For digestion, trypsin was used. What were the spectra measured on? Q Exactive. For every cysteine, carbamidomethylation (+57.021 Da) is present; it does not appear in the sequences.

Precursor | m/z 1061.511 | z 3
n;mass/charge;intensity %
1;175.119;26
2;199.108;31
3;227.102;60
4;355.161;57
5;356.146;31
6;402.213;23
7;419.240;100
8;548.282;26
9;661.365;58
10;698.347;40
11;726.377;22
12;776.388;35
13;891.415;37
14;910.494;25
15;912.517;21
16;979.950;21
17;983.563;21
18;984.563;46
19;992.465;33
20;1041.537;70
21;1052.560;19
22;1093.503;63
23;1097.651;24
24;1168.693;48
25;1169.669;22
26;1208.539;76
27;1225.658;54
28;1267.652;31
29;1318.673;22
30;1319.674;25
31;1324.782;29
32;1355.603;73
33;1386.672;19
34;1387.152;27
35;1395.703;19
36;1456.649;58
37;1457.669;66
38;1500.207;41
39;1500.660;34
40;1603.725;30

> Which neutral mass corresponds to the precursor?
Result 3181.511 Da; calc: (m/z − 1.00728) × 3.

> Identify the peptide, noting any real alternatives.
{"LAPEELTRPFAPEQFTFDTTDDLEPFR": "high"}

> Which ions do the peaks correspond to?
y(1) at 175.119, int PE-CO at 199.108, int PE at 227.102, int PEQ at 355.161, int PEE at 356.146, y(3)-NH3 at 402.213, y(3) at 419.240, y(4) at 548.282, y(5) at 661.365, b(13)^2 at 726.377, y(6) at 776.388, y(7) at 891.415, b(8) at 910.494, y(8) at 992.465, y(9) at 1093.503, y(10) at 1208.539, b(11) at 1225.658, y(11) at 1355.603, y(23)^2 at 1386.672, y(12) at 1456.649, y(13) at 1603.725

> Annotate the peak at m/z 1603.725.
At m/z 1603.725: y(13), corresponding to the last 13 residues (FTFDTTDDLEPFR), charge 1+.

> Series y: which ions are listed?
y1, y3, y4, y5, y6, y7, y8, y9, y10, y11, y12, y13 and y23.

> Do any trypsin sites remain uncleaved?
No.

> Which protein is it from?
endopeptidase La (PA4576, Q9HVK8), residues 11 to 37.